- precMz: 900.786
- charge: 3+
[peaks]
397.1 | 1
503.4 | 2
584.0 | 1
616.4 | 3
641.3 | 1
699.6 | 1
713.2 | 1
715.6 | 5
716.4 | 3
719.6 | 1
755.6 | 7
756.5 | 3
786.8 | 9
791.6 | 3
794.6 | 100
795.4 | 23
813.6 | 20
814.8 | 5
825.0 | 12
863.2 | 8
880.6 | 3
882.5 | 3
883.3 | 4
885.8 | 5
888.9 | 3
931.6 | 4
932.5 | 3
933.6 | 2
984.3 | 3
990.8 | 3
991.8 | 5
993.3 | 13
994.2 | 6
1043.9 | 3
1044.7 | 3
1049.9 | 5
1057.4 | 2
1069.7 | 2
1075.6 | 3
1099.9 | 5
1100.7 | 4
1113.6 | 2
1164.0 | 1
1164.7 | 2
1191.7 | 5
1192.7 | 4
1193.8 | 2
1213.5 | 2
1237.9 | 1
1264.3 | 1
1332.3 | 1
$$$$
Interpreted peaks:
ion	m/z
y14++	813.6
y17++	993.3
y15++	863.2
b14++	755.6
y6	715.6
y10	1191.7
y18++	1049.9
y8	931.6
y10 isotope	1192.7
y5	616.4
b10	1075.6
y9	1044.7
y8 isotope	932.5
Ranked matches:
1. LDDGTTLFLVPPSDFLTDVLQVTR plus a calcium ion in place of two protons (+37.947 Da), site not determined	40%

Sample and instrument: The material is from Arabidopsis thaliana. For digestion, trypsin was used. Acquisition instrument: LTQ Orbitrap Velos. Low-resolution MS/MS; allow 0.5 m/z on fragment masses.